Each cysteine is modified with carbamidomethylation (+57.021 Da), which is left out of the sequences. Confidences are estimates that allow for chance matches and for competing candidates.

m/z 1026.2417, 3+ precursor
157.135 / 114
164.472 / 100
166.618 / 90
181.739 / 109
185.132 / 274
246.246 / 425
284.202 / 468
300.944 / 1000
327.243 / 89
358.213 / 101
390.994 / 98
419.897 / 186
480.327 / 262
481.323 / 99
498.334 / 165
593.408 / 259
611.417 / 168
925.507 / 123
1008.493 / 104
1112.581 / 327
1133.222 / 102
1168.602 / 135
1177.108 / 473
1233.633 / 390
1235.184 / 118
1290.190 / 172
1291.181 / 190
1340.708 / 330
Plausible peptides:
* IAVLTLIEGTTDEEIAKDVAMHIAAINPK (confidence 90%)
Molecular formula: C136H230N34O44S
Theoretical neutral mass: 3075.6526 Da
Bonds covered: 9 of 28
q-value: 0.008
Source protein: Elongation factor Ts (tsf, A0AAW9JZS4)
Protein's organism: Carnobacterium maltaromaticum
Neutral mass: 3075.703 Da
Residues the ladder does not order: I1-A2, G9-D12, E13-I26, N27-K29
Peak annotations:
ion	m/z
a2	157.135
b2	185.132
b3	284.202
y3	358.213
b5-H2O	480.327
b5	498.334
b6-H2O	593.408
b6	611.417
y17++	925.507
y21++	1112.581
y22-NH3++	1168.602
y22++	1177.108
y23++	1233.633
y24++	1290.190
y25++	1340.708

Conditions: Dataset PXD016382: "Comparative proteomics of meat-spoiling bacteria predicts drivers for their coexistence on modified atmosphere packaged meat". The proteins had been digested by trypsin. Mass spectrometer Q Exactive HF-X, fragmentation HCD.